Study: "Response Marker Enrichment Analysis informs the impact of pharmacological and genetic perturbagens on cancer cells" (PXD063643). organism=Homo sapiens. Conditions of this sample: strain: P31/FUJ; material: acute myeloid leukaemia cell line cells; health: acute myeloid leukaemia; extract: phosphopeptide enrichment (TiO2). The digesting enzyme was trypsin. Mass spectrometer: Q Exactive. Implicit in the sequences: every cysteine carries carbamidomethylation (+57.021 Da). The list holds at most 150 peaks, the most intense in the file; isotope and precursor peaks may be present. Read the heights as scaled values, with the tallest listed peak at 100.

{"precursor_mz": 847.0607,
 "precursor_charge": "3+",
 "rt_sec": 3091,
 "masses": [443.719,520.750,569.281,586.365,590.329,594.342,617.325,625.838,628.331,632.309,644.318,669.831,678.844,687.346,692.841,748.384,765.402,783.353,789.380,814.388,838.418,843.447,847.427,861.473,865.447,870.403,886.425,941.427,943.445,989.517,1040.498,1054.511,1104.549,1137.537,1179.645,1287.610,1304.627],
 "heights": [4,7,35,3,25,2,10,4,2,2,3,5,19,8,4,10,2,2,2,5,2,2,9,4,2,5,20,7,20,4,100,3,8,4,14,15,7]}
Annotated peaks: 1040.498 -> y(10) | 569.281 -> y(11)²⁺ | 886.425 -> y(8) | 943.445 -> y(9) | 617.325 -> y(5) | 748.384 -> b(6)-NH3 | 1104.549 -> b(9)-NH3 | 520.750 -> y(10)²⁺ | 1304.627 -> b(12)-H3PO4 | 814.388 -> precursor-H3PO4³⁺ | 989.517 -> b(8)-NH3 | 443.719 -> y(8)²⁺ | 861.473 -> b(7)-NH3 | 1137.537 -> y(11) | 765.402 -> b(6) | 789.380 -> y(7) | 632.309 -> y(13)-H3PO4²⁺
Interpretation: QLLHLCLQDGGS(+79.97)PPGPGDLAEER
Probability: 90%
Theoretical neutral mass: 2538.1574 Da
Precursor mass error: +1.1 ppm
Explained intensity: 64%
Backbone bonds with an ion: 7 of 22
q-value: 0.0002
Order not fixed by the main ion series: Q1-C6, L7-S12, G17-D18, L19-R23